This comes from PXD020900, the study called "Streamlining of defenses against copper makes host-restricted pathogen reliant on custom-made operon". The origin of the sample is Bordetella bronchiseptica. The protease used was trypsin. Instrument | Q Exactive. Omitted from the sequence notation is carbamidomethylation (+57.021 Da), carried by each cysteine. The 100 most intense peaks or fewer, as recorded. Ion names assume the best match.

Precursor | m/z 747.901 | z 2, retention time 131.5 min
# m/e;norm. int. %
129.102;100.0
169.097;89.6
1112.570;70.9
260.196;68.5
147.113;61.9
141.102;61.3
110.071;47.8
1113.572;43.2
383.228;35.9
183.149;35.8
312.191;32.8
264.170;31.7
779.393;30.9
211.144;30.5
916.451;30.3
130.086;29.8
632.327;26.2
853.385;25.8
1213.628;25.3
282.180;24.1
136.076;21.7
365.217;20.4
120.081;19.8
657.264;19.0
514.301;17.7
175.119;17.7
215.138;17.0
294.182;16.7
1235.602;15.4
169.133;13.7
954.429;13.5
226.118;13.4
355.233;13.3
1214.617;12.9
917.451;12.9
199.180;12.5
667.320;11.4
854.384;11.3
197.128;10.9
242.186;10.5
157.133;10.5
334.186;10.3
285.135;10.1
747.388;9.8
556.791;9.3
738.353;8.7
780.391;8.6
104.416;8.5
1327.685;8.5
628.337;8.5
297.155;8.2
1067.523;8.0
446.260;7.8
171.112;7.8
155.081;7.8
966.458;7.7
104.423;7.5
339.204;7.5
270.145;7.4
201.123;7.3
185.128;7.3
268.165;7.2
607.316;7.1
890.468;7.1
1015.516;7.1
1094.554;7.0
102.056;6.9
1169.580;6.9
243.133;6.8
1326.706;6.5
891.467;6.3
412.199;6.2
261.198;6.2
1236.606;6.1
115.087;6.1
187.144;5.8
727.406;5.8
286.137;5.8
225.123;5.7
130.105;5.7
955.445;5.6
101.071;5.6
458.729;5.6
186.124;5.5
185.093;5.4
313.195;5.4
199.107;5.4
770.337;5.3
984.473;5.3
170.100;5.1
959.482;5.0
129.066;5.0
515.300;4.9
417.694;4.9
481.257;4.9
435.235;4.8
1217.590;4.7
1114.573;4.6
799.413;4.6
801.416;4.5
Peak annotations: 102.056 [E immonium], 110.071 [H immonium], 120.081 [F immonium], 129.102 [y1-H2O], 130.086 [y1-NH3], 130.105 [y1-H2O 13C], 141.102 [a2], 147.113 [y1], 169.097 [b2], 169.133 [int PV-CO], 170.100 [b2 13C], 171.112 [int TP-CO], 183.149 [int PI-CO], 187.144 [int IT-CO], 197.128 [int PV], 199.107 [int TP], 211.144 [int PI], 215.138 [int IT], 242.186 [y2-H2O], 260.196 [y2], 261.198 [y2 13C], 264.170 [b3-H2O], 282.180 [b3], 285.135 [int HF], 294.182 [int PIT-H2O], 312.191 [int PIT], 313.195 [int PIT 13C], 334.186 [int PVH], 355.233 [a4], 365.217 [b4-H2O], 383.228 [b4], 435.235 [int TPVH], 446.260 [y4], 458.729 [y8 2+], 481.257 [int PVHF], 556.791 [y10 2+], 607.316 [y11 2+], 632.327 [y6], 667.320 [int PVHFGE], 779.393 [y7], 780.391 [y7 13C], 916.451 [y8], 917.451 [y8 13C], 1015.516 [y9], 1094.554 [y10-H2O], 1112.570 [y10], 1113.572 [y10 13C], 1114.573 [y10 13C2], 1213.628 [y11], 1217.590 [b12-H2O], 1235.602 [b12], 1236.606 [b12 13C], 1326.706 [y12]
Peptide: APITPVHFGEADLK
Estimated confidence: 99%
Elemental formula: C69H107N17O20
Intensity explained: 74%
Species: Bordetella bronchiseptica
Measured neutral mass: 1493.787 Da
Apparently also in the isolation window: ILKGEKPGAMPSETSSKLELYVNPGAAAK (4+), giving 514.301 [y6], 628.337 [y7], 727.406 [y8], 890.468 [y9]